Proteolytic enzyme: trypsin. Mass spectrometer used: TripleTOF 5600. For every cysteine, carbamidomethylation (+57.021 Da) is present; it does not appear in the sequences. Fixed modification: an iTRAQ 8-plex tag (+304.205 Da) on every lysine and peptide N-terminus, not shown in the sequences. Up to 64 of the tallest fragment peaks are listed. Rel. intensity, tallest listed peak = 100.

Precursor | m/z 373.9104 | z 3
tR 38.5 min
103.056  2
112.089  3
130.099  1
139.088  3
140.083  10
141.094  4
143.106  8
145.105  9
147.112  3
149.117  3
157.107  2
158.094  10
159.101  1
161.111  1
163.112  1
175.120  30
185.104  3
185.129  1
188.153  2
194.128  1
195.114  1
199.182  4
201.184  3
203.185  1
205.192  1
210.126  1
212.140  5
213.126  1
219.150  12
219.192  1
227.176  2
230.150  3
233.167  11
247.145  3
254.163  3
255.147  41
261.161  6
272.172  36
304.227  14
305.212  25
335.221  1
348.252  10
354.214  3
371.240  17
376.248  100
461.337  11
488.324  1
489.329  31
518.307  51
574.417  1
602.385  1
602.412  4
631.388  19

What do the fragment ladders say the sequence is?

The precursor ion (m/z 373.9104, charge 3+) has a neutral mass of 1118.709 Da.

In the y series, reading runs from the C-terminus and begins at water plus a proton (19.018):
y1 175.120: +156.102 = R
y2 272.172: +97.052 = P
y3 371.240: +99.068 = V
y4 518.307: +147.067 = F
y5 631.388: +113.081 = L/I
Spacing between the final y ion and MH+: 488.33 = possibly A + L/I, after taking off the terminal +304.21

b-ion ladder, read starting at the N-terminus, from a single proton (1.007):
b1 376.248: +375.241 = A with the terminal +304.21
b2 489.329: +113.081 = L/I
b3 602.412: +113.083 = L/I

The assignment is ALLFVPR, and calculation gives its mass as 1118.712 Da. The mass differences alone cannot distinguish L from I.

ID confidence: secure
Peak identities: {"y1-H2O": 157.107, "y1-NH3": 158.094, "y1": 175.120, "internal LL-CO": 199.182, "internal FV-CO": 219.150, "internal LL": 227.176, "internal FV": 247.145, "y2-H2O": 254.163, "y2-NH3": 255.147, "internal LF": 261.161, "y2": 272.172, "tag ion": 305.212, "a1": 348.252, "y3-NH3": 354.214, "y3": 371.240, "b1": 376.248, "a2": 461.337, "b2": 489.329, "y4": 518.307, "a3": 574.417, "b3": 602.412, "y5": 631.388}